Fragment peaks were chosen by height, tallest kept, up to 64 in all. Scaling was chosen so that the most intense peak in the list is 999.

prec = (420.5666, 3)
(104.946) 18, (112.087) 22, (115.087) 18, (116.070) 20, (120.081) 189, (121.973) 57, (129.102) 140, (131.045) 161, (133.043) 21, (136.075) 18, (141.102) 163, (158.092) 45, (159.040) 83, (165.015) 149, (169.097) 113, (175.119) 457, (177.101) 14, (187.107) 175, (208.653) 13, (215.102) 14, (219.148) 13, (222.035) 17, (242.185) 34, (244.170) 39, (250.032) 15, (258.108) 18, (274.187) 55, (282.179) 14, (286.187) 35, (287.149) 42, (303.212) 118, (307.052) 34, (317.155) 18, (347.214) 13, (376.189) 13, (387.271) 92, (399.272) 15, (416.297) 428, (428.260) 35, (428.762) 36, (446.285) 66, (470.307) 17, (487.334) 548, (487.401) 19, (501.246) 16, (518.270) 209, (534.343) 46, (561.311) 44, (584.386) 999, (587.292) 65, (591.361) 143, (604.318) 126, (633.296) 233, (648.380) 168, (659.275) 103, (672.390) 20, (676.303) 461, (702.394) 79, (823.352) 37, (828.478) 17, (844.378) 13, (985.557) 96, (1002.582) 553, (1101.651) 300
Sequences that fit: {"[Carbamyl]-DVFRDPALKR": "90%"}
Mods: carbamylation on the N-terminus
Elemental formula: C55H90N18O16
Calculated mass: 1258.6782 Da
Error: -0.2 ppm
Matched intensity: 72%
Cleavages seen: 8 of 9
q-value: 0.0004
Precursor neutral mass: 1258.678 Da
Order taken from the database: R4-D5
Peak assignments: 175.119 is y(1) +R; 303.212 is y(2) +K; 416.297 is y(3) +L; 208.653 is y(3)^2; 487.334 is y(4) +A; 244.170 is y(4)^2; 584.386 is y(5) +P; 428.260 is y(7)^2 +RD; 1002.582 is y(8) +F; 1101.651 is y(9) +V; 159.040 is b(1) +[Carbamyl]-D; 258.108 is b(2) +V; 676.303 is b(5) +FRD; 158.092 is y(1)-NH3; 286.187 is y(2)-NH3; 399.272 is y(3)-NH3; 470.307 is y(4)-NH3; 985.557 is y(8)-NH3; 659.275 is b(5)-NH3; 131.045 is a(1); 141.102 is int PA-CO; 169.097 is int PA; 242.185 is int LK; 282.179 is int PAL; 518.270 is int VFRD; 112.087 is Imm-R-NH3; 120.081 is Imm-F; 428.762 is y(7)^2 isotope

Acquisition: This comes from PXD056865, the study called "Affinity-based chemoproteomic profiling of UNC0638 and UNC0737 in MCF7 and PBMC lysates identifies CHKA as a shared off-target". The biological source of the sample is Homo sapiens. Affinity-based chemoproteomics was used to find protein targets of the G9a/GLP inhibitor UNC0638 and its inactive control UNC0737. A biotinylated UNC0638 analogue on streptavidin beads enriched binders from MCF7 or PBMC lysates pre-incubated with DMSO, UNC0638 or UNC0737 as competitors. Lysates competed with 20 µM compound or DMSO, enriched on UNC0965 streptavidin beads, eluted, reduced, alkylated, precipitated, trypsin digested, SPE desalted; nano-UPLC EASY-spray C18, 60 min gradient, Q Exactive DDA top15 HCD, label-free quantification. Conditions of this sample: strain: peripheral blood mononuclear cells; material: whole cell lysate; extract: affinity pull-down on immobilised UNC0965 (biotinylated UNC0638). Protease for the digest: trypsin. Source instrument: Q Exactive. Fragment m/z values are singly charged equivalents where a charge could be assigned, and as recorded otherwise.